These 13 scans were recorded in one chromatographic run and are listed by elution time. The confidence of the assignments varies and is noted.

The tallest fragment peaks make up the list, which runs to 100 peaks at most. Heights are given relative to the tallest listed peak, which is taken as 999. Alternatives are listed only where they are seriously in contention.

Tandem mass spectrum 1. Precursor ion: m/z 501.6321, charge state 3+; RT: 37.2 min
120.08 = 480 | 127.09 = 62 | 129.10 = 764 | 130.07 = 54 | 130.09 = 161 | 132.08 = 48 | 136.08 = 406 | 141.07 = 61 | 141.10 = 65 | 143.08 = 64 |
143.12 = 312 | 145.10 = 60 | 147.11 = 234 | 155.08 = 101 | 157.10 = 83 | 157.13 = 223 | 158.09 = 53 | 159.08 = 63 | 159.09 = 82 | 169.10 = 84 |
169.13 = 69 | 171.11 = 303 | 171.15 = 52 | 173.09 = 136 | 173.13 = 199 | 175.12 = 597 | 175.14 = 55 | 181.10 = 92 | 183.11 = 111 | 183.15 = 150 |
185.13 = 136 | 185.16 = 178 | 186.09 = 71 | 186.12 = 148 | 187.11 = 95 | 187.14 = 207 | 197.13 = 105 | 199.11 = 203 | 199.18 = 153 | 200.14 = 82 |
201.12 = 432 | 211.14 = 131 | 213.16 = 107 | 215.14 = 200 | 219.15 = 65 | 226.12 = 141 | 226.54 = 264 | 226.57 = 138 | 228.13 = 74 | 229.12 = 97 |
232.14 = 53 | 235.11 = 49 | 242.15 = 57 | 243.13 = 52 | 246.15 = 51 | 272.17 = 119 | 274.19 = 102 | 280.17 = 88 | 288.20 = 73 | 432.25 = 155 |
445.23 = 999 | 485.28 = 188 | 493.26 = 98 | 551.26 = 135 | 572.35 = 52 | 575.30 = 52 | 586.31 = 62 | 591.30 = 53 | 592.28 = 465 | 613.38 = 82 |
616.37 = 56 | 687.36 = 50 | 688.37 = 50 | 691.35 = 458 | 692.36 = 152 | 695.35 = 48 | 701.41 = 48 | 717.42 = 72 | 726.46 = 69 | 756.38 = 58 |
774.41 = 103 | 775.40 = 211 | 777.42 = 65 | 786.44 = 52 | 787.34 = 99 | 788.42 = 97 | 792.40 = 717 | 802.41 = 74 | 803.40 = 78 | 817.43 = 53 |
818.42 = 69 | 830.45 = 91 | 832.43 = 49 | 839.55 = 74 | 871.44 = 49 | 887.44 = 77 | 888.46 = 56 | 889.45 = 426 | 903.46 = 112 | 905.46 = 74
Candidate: ELKKIPTVC(cam)GSLR picked at isotope +2 90%
Molecular formula: C65H117N19O19S | Matched intensity: 28% | Order not shown by the fragments: E1-L2, K3-I5, G10-S11
Fragment assignments: y1 = 175.12 | y2 = 288.20 | y4 = 432.25 | y5 = 592.28 | y6 = 691.35 | y7 = 792.40 | y8 = 889.45 | y8²⁺ = 445.23 | b2 = 243.13 | y1-NH3 = 158.09 | y8-H2O = 871.44 | a2 = 215.14

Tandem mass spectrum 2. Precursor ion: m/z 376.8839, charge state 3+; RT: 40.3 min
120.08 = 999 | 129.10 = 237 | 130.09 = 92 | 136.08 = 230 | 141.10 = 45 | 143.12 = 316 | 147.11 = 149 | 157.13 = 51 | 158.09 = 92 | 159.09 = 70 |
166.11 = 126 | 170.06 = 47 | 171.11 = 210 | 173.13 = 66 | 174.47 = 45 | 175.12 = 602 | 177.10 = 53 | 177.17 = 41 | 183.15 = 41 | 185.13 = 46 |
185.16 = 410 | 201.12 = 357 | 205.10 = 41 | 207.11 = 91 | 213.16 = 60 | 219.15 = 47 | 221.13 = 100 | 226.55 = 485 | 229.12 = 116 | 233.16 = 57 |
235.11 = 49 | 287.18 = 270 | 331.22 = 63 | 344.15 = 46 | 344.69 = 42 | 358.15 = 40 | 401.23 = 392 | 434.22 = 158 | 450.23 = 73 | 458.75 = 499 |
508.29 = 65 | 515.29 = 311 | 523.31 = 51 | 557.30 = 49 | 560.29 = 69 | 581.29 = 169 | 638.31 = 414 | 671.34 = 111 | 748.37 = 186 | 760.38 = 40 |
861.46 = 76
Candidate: no reliable match

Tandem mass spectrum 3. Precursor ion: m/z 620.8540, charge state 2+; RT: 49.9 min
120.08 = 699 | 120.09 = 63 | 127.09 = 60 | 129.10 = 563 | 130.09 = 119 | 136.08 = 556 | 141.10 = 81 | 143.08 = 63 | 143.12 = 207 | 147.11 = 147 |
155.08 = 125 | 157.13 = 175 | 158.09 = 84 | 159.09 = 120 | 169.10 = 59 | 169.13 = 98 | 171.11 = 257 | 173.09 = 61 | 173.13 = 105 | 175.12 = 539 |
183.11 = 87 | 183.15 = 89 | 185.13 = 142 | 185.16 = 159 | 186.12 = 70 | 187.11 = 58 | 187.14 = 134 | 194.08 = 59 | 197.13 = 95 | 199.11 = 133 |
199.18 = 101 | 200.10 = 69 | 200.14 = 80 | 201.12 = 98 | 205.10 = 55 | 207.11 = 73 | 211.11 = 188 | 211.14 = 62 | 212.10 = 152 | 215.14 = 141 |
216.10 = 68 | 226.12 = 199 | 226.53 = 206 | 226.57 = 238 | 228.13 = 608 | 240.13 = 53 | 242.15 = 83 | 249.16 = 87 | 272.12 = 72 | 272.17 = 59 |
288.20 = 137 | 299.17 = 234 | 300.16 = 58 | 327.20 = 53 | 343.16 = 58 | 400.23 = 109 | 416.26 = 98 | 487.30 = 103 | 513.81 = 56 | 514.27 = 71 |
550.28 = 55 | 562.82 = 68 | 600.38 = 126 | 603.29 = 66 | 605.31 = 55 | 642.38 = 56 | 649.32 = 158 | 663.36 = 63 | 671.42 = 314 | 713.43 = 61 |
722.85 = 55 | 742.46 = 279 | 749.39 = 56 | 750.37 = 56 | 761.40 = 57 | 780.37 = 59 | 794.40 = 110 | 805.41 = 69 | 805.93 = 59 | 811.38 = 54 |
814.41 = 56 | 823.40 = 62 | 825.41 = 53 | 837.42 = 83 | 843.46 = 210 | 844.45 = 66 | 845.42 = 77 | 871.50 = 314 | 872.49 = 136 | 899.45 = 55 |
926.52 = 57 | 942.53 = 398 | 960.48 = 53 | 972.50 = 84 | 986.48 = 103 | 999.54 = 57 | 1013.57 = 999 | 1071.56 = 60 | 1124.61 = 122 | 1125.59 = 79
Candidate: VQAAEAALAAGIR 99%
Molecular formula: C53H93N17O17 | Matched intensity: 36% | Peptide ends: one end was not made by the enzyme | Order not shown by the fragments: V1-Q2, A10-G11
Fragment assignments: y1 = 175.12 | y2 = 288.20 | y4 = 416.26 | y5 = 487.30 | y6 = 600.38 | y7 = 671.42 | y8 = 742.46 | y9 = 871.50 | y10 = 942.53 | y11 = 1013.57 | b2 = 228.13 | b3 = 299.17 | y1-NH3 = 158.09 | y12-NH3 = 1124.61 | b2-NH3 = 211.11 | a2 = 200.14 | internal-AAG = 200.10 | internal-AGI = 242.15 | internal-AAE = 272.12 | internal-AALA = 327.20 | internal-AAEA = 343.16

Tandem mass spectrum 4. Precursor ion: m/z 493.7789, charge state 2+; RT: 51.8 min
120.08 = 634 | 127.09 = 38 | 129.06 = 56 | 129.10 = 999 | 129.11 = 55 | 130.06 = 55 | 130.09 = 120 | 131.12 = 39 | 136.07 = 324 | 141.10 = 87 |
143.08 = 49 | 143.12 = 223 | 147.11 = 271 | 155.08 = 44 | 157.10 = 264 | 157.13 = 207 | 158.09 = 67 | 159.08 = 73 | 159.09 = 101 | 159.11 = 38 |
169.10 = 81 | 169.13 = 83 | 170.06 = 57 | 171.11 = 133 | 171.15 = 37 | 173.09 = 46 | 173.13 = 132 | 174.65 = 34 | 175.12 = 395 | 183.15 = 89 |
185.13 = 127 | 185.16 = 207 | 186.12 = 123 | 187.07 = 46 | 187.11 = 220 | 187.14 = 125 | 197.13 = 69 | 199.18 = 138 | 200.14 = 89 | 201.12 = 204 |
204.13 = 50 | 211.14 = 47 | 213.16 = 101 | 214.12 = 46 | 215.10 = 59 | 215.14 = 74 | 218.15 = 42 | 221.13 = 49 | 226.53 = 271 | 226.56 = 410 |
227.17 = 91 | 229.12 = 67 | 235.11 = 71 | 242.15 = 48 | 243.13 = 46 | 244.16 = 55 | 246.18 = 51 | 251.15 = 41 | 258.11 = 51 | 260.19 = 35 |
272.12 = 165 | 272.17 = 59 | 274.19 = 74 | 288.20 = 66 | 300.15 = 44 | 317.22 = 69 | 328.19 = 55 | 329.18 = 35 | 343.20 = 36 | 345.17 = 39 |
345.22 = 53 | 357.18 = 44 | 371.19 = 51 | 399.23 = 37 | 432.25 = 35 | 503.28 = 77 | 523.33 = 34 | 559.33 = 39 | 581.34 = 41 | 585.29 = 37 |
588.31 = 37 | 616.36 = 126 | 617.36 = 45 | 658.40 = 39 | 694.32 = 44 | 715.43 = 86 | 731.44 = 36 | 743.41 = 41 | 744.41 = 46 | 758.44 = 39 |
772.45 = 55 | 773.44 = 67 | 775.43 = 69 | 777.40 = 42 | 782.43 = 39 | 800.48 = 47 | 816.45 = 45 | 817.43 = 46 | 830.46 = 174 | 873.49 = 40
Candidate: GVDVLAN(deam)AVK 99%
Molecular formula: C43H75N11O15 | Matched intensity: 26% | Order not shown by the fragments: G1-V2
Fragment assignments: y1 = 147.11 | y2 = 246.18 | y3 = 317.22 | y4 = 432.25 | y5 = 503.28 | y6 = 616.36 | y7 = 715.43 | y8 = 830.46 | b2 = 157.10 | b3 = 272.12 | b4 = 371.19 | y1-NH3 = 130.09 | a2 = 129.10 | internal-AN(deam)A = 258.11 | internal-LAN(deam) = 300.15 | internal-AN(deam)AV = 357.18

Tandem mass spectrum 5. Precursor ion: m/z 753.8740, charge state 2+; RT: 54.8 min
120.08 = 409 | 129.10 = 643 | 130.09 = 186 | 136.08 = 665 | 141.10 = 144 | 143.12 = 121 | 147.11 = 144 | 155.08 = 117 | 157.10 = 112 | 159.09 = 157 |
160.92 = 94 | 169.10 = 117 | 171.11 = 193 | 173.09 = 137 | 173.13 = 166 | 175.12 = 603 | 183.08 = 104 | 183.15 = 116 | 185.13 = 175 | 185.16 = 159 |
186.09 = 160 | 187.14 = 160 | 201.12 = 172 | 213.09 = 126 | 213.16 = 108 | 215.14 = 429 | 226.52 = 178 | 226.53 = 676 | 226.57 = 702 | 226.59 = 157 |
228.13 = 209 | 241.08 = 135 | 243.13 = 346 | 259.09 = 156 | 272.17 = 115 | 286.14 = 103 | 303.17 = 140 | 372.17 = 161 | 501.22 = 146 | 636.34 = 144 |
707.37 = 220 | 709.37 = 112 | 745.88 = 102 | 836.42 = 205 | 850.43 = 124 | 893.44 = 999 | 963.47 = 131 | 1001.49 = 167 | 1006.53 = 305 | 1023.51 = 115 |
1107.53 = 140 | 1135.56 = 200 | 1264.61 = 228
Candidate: not identified

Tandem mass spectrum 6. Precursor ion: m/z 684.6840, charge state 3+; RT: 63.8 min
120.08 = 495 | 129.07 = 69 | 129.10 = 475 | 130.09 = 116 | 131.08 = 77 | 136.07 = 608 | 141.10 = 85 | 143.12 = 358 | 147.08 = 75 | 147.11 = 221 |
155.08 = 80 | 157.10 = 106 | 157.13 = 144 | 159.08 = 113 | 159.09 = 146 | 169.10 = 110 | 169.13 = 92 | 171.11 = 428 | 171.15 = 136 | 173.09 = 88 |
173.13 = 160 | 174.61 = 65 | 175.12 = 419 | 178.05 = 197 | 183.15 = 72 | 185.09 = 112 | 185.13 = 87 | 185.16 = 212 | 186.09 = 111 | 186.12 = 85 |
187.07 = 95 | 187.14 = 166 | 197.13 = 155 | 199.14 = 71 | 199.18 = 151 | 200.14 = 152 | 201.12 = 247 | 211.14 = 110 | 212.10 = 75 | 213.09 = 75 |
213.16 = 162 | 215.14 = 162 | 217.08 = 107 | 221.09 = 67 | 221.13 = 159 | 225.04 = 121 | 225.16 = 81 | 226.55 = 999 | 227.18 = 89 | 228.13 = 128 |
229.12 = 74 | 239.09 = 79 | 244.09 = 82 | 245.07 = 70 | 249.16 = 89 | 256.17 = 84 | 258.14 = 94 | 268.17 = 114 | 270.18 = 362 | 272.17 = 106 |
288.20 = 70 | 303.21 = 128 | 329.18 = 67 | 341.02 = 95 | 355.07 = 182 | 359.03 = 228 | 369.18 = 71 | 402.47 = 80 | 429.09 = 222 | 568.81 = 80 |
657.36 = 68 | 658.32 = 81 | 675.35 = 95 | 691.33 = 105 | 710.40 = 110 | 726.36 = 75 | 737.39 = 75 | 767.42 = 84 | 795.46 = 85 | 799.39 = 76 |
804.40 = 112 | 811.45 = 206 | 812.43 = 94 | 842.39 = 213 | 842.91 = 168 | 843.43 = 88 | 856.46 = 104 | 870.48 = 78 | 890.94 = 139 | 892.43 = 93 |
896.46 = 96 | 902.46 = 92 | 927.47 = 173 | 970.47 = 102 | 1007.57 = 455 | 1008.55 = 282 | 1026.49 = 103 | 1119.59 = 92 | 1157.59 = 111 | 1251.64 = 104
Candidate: GLVVSSEEDEPVTMYVR(me)K 40%
Fragment assignments: y1 = 147.11 | y5 = 710.40 | y6 = 811.45 | y8 = 1007.57 | y9²⁺ = 568.81 | y10 = 1251.64 | y14²⁺ = 842.39 | b2 = 171.11 | b3 = 270.18 | y1-H2O = 129.10 | y1-NH3 = 130.09 | y3-NH3²⁺ = 200.14 | y9-NH3 = 1119.59 | a2 = 143.12 | imm(Y) = 136.07

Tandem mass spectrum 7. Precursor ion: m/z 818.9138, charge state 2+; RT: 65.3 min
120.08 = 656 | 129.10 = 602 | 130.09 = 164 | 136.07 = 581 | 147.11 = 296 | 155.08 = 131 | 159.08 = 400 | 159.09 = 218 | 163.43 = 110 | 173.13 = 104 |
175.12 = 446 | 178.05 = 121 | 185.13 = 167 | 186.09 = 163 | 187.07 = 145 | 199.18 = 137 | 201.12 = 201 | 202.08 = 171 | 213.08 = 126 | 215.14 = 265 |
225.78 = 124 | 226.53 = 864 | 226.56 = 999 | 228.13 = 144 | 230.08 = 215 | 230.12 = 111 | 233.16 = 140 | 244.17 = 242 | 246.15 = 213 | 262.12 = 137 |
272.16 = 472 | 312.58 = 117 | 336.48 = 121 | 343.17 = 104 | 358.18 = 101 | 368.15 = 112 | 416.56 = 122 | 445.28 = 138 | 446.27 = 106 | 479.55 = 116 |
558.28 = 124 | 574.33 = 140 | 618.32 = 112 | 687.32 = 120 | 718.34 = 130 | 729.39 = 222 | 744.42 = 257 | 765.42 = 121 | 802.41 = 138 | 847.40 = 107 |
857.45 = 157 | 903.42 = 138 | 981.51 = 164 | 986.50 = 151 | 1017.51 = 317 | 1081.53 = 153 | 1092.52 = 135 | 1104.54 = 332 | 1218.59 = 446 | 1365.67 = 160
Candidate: SALFNSGSEAVE(me)NAVK 40%
Fragment assignments: y1 = 147.11 | y5 = 574.33 | y7 = 744.42 | y10 = 1017.51 | y11 = 1104.54 | y12 = 1218.59 | y13 = 1365.67 | b2 = 159.08 | b3 = 272.16 | y1-H2O = 129.10 | y1-NH3 = 130.09 | a3 = 244.17 | imm(F) = 120.08

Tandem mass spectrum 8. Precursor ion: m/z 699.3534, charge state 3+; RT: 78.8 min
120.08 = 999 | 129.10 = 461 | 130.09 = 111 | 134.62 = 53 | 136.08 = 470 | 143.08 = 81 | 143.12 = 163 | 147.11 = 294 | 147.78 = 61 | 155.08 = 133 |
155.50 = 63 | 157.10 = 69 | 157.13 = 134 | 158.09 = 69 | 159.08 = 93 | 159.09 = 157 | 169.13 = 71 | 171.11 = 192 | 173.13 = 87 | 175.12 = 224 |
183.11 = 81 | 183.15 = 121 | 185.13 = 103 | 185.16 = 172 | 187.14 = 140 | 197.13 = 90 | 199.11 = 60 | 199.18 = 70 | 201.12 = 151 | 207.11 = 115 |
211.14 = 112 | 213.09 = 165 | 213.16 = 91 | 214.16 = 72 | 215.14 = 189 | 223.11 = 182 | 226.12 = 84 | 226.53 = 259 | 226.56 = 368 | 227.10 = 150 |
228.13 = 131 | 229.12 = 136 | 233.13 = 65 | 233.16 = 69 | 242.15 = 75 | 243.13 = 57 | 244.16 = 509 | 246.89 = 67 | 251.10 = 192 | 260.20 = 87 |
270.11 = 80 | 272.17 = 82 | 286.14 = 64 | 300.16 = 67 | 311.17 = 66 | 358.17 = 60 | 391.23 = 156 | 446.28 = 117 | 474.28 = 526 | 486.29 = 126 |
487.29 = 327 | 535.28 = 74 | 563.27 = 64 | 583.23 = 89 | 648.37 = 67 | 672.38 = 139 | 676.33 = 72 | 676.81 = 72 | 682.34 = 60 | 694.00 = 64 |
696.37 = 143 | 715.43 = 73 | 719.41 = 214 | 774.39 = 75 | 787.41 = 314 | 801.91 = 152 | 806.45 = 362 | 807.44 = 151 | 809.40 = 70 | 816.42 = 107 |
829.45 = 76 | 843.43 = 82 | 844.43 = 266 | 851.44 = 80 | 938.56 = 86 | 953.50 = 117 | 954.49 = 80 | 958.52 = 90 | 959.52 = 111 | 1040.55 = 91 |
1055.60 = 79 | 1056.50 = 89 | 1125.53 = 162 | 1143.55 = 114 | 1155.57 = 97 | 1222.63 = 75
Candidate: no reliable match

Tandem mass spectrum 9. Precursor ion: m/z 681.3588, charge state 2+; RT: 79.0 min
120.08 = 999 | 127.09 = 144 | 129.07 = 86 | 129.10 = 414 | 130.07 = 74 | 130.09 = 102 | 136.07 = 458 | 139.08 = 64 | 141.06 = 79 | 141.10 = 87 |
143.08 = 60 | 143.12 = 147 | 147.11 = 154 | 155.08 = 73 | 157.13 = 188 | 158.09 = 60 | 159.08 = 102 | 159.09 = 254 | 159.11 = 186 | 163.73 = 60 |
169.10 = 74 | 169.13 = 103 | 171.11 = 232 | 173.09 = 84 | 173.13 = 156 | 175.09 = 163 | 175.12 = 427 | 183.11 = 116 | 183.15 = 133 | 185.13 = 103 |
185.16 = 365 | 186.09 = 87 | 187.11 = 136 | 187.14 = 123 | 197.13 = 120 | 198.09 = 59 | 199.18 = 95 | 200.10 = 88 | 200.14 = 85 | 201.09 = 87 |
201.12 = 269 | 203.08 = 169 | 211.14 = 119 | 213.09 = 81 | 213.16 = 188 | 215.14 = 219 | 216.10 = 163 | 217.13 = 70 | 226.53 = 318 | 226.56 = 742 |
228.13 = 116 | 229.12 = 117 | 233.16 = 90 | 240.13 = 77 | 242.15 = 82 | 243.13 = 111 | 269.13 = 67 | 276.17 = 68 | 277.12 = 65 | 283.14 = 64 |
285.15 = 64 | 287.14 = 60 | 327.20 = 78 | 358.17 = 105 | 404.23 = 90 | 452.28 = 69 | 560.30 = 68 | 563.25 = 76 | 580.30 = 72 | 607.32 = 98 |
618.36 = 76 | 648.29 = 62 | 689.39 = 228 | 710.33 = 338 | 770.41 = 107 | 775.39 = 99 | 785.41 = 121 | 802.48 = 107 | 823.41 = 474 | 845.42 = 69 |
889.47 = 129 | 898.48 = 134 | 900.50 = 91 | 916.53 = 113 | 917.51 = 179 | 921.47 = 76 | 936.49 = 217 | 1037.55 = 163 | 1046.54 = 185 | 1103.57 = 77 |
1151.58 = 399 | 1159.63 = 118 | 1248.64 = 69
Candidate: unassigned

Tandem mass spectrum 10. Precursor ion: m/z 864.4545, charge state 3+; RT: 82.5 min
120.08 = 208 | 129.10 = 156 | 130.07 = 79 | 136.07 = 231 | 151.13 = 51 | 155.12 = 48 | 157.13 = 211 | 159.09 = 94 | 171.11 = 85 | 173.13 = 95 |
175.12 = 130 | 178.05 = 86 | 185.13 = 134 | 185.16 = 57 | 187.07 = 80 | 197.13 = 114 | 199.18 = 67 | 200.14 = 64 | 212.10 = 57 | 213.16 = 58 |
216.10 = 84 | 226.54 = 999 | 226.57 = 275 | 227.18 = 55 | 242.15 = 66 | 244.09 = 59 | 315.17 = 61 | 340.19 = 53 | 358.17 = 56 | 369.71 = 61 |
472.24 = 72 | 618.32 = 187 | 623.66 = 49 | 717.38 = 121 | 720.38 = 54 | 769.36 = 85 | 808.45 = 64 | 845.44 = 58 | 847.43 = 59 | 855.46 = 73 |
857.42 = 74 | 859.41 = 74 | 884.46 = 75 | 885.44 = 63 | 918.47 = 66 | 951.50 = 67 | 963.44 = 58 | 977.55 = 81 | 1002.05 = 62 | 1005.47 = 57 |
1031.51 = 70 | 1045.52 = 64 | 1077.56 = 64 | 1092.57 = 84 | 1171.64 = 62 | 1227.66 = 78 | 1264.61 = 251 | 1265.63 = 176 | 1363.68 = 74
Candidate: AITDAIGDKTQLVGDDLFVTNVER picked at isotope +1 90%
Molecular formula: C112H184N30O40 | Matched intensity: 28% | Order not shown by the fragments: A1-I2, T3-A5, I6-L12, G14-D15, L17-F18, T20-E23
Fragment assignments: y1 = 175.12 | y5 = 618.32 | y6 = 717.38 | y8 = 977.55 | y9 = 1092.57 | y11 = 1264.61 | y12 = 1363.68 | b2 = 185.13 | b5 = 472.24 | b12 = 1227.66 | y7-NH3 = 847.43 | a2 = 157.13 | internal-AIG = 242.15 | imm(F) = 120.08

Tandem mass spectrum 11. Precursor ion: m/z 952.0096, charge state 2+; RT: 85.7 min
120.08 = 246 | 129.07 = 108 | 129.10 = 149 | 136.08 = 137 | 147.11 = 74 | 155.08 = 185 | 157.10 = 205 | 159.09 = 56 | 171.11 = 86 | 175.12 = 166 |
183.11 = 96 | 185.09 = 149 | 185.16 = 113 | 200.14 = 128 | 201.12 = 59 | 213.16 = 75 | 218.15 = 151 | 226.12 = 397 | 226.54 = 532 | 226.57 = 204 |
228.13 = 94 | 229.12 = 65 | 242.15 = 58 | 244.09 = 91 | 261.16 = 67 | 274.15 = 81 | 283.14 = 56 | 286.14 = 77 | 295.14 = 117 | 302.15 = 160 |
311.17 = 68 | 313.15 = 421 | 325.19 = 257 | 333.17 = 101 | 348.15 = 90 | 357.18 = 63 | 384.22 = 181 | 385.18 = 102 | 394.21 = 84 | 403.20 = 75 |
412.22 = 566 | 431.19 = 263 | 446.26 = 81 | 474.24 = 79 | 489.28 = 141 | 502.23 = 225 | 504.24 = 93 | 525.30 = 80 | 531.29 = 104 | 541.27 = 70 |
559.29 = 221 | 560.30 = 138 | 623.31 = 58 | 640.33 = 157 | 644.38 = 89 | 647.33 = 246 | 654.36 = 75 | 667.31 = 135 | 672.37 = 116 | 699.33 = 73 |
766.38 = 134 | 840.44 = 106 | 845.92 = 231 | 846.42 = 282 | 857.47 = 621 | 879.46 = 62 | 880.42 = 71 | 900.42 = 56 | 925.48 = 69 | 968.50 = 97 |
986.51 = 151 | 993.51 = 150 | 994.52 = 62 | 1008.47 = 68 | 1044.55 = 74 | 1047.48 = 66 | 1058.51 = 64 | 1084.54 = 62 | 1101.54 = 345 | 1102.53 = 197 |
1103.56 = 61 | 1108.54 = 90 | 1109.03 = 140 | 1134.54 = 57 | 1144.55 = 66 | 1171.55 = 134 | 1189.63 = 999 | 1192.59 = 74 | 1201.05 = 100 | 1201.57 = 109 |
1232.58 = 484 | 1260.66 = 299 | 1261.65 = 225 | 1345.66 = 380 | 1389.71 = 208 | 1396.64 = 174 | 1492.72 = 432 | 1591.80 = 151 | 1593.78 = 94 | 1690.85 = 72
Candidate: LVPGFEAPVNLVYSQRN 99%
Molecular formula: C87H135N23O25 | Matched intensity: 16% | Peptide ends: one end was not made by the enzyme | Order not shown by the fragments: L1-V2, P3-F5, P8-V9, Y13-N17
Fragment assignments: y5 = 667.31 | y6 = 766.38 | y7 = 879.46 | y8 = 993.51 | y10 = 1189.63 | y11 = 1260.66 | y12 = 1389.71 | y15 = 1690.85 | b2 = 213.16 | a2 = 185.16 | imm(F) = 120.08 | imm(Y) = 136.08

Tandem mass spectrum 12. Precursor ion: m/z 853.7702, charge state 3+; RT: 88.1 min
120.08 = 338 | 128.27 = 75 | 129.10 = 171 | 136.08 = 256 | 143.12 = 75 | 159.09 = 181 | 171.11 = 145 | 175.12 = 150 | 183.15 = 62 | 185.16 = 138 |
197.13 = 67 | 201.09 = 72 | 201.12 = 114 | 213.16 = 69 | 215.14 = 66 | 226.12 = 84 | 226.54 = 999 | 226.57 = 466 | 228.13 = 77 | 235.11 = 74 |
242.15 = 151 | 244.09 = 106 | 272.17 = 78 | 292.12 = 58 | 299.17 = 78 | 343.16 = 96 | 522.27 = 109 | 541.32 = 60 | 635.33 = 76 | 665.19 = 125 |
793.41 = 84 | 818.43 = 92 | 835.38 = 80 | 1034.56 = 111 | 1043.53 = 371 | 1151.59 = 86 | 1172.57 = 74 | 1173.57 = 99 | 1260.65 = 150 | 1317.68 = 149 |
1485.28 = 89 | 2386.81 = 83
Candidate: VLDGAVAVYDGVAGVEPQTEQVWR picked at isotope +1 60%
Fragment assignments: y1 = 175.12 | y8 = 1043.53 | y8²⁺ = 522.27 | y9 = 1172.57 | y22²⁺ = 1173.57 | b2 = 213.16 | a2 = 185.16 | internal-GAV = 228.13 | internal-AVA = 242.15 | internal-GAVA = 299.17 | internal-DGAV = 343.16 | imm(Y) = 136.08 | imm(W) = 159.09

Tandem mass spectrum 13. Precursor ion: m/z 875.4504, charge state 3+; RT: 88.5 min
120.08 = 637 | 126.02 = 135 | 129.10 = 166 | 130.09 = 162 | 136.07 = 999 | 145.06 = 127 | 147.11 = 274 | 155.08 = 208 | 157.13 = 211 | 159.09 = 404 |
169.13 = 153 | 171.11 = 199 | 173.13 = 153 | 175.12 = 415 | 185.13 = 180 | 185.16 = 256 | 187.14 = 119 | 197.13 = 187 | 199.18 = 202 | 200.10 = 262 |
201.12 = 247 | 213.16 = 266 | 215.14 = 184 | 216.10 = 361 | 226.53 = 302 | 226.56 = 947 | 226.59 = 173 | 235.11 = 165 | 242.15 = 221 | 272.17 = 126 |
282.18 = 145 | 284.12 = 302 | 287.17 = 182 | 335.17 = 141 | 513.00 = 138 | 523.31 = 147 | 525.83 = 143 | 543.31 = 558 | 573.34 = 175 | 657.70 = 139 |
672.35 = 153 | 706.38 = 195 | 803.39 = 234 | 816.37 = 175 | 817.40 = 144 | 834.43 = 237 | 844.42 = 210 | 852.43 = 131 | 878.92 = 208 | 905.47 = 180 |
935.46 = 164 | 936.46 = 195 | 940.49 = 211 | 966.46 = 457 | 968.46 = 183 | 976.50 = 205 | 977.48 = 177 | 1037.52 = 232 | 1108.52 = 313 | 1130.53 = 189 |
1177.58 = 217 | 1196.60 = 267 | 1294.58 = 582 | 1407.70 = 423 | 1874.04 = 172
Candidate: SGAVDAVTTDNVILAGYAAQYPGELK picked at isotope +1 90%
Molecular formula: C116H183N29O40 | Matched intensity: 28% | Order not shown by the fragments: S1-G2, V4-V12, I13-A15, G16-Y17, P22-L25
Fragment assignments: y1 = 147.11 | y5 = 543.31 | y6 = 706.38 | y7 = 834.43 | y8 = 905.47 | y9 = 976.50 | y11 = 1196.60 | b2 = 145.06 | b3 = 216.10 | b12 = 1130.53 | y1-H2O = 129.10 | y1-NH3 = 130.09 | y7-NH3 = 817.40 | internal-LAG = 242.15 | internal-PGE = 284.12 | imm(Y) = 136.07

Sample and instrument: Sample details: material: tomb wall material. Proteins were proteolysed with trypsin. The experiment used Orbitrap Exploris 480 as its mass spectrometer.